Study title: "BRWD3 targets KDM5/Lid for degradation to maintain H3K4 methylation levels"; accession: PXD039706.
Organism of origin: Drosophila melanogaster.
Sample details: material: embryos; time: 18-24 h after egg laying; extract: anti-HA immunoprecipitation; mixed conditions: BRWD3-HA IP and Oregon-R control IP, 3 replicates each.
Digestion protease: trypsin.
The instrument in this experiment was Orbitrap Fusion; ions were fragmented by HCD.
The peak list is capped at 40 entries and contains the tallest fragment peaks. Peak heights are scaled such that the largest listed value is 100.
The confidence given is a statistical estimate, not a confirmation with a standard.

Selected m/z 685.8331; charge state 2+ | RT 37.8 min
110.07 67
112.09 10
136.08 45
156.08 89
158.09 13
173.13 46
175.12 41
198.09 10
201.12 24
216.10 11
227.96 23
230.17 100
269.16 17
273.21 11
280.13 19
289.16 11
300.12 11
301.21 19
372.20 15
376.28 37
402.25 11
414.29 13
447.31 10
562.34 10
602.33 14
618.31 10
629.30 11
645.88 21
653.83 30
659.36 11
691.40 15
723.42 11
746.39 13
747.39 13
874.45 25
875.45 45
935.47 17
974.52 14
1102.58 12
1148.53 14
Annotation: 175.12 is y1, 289.16 is y2, 301.21 is b1, 414.29 is b2, 691.40 is b4, 935.47 is b6, 158.09 is y1-17, 372.20 is y3-64, 273.21 is a1, 653.83 is prec-64^2+, 112.09 is imm R-17, 136.08 is imm Y, 230.17 is whole tag
Sequences that fit:
- (tmt)-AIYNEDM(ox)NR	0.99
PTMs: a TMT 6/10/11-plex tag on the N-terminus and oxidation on M7; Molecular formula: C54[13C]4H92N15[15N]O20S; Calculated monoisotopic mass: 1369.6499 Da; Precursor error: +1.3 ppm; Organism: Drosophila melanogaster